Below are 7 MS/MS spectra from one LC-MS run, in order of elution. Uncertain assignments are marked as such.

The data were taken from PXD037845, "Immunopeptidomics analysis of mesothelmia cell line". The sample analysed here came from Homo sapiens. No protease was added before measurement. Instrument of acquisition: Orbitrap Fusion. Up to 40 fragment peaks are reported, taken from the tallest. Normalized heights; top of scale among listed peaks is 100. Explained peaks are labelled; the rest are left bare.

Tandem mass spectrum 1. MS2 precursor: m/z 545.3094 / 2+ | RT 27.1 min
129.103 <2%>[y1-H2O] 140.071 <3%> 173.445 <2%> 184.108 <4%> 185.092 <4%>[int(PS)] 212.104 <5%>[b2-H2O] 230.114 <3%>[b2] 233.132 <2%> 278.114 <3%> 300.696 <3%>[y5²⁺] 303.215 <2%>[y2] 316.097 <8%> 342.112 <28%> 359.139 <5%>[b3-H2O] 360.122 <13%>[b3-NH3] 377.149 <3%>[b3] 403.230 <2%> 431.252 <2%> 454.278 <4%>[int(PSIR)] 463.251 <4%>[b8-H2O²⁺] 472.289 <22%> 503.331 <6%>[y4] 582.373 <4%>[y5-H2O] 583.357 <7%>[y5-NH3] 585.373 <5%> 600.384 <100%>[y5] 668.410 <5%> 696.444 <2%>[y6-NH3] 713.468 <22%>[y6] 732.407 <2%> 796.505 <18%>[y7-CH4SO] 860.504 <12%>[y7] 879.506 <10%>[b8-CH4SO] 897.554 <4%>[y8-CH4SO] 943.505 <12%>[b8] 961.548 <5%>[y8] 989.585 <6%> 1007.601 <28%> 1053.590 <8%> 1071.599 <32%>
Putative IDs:
* QTM[Oxidation]LPSIRK	99%
PTMs: oxidation on M3 | Species: Homo sapiens | Observed mass: 1088.604 Da

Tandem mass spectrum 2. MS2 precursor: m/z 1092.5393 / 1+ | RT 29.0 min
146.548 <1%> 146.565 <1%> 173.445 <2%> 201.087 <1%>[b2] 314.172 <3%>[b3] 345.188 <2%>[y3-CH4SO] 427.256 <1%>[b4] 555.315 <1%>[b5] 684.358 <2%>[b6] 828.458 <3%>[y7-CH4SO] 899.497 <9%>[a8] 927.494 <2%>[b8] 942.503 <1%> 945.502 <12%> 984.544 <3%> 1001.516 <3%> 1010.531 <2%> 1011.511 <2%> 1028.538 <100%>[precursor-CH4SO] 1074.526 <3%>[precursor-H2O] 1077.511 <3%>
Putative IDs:
* AEILQESRM[Oxidation]	70%
* AELLQEFGW	20%
Observed mass: 1091.532 Da

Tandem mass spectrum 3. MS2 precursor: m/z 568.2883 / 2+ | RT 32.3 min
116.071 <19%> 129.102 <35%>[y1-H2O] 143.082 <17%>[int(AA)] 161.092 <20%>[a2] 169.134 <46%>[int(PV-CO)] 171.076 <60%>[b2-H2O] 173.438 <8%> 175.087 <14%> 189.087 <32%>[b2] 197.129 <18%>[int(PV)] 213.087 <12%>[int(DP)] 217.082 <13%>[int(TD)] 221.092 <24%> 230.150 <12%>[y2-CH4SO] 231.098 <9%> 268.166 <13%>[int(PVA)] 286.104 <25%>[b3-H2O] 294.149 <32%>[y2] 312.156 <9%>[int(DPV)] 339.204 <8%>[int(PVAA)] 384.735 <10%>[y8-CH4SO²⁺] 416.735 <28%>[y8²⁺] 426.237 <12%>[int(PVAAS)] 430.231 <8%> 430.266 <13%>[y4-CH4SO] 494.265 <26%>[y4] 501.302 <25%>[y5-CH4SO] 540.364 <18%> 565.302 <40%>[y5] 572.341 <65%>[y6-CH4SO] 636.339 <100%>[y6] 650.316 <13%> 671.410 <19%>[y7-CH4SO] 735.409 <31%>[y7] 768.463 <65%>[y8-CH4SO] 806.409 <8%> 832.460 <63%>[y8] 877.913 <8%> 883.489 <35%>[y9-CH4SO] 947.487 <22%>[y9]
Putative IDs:
* STDPVAASIM[Oxidation]K	99%
PTMs: oxidation on M10 | Species: Homo sapiens | Observed mass: 1134.562 Da

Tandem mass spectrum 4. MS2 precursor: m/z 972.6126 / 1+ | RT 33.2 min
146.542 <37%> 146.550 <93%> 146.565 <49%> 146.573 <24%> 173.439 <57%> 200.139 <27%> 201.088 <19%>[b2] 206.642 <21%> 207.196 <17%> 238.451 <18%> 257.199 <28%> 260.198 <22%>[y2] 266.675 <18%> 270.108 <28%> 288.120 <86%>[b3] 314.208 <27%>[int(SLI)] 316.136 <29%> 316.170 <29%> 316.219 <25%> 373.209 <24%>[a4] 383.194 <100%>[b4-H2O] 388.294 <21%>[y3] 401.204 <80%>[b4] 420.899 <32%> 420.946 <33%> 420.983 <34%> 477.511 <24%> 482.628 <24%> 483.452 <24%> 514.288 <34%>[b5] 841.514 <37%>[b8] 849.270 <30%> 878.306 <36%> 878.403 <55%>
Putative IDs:
* AESLIAKKI	99%
PTMs: none | Species: Homo sapiens | Observed mass: 971.605 Da

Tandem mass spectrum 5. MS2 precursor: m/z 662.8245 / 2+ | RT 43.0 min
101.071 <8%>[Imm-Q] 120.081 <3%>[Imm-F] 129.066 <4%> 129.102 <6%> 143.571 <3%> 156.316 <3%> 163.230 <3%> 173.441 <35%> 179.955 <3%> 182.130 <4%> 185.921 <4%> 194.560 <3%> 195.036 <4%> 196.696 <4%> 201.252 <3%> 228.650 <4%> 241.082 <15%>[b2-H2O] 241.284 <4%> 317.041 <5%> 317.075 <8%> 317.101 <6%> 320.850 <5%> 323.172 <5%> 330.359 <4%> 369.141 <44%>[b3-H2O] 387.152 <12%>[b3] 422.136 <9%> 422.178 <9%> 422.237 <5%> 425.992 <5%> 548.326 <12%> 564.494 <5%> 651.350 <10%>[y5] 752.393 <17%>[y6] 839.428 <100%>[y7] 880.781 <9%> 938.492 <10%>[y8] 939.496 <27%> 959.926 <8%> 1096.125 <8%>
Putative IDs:
* EEQVSTTERVF	90%
PTMs: none | Species: Homo sapiens | Observed mass: 1323.634 Da

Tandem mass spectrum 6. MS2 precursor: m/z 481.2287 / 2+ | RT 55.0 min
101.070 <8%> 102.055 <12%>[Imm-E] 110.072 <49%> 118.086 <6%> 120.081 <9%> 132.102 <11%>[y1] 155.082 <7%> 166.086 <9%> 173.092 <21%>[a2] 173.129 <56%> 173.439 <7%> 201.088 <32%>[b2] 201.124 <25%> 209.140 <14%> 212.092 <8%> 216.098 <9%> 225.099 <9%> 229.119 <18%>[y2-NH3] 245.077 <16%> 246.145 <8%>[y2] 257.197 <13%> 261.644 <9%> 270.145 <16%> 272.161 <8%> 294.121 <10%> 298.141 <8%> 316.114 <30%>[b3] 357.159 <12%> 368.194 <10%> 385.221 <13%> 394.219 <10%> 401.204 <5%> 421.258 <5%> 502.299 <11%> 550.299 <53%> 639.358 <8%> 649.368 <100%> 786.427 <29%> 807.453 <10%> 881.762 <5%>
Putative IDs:
* AEDEALSNI	40%
* DEAETIGNL	20%
* TVAEQGEDI	10%
Observed mass: 960.443 Da

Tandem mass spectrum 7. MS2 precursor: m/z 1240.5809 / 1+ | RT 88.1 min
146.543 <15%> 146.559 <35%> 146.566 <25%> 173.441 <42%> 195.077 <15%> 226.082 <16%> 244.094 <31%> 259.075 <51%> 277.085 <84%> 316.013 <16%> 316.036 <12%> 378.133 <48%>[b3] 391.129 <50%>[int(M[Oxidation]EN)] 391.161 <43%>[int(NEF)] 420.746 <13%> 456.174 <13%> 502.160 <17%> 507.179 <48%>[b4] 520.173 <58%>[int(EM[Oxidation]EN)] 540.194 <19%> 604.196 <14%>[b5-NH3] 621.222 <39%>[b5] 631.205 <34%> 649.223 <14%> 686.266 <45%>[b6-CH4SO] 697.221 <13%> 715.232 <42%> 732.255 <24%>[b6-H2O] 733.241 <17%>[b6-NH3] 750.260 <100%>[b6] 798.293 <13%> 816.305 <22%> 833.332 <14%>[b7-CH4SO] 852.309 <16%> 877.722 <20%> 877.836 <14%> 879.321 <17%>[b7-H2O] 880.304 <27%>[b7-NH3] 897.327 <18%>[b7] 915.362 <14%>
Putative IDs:
* TEM[Oxidation]ENEFVLI	99%
PTMs: oxidation on M3 | Species: Homo sapiens | Observed mass: 1239.574 Da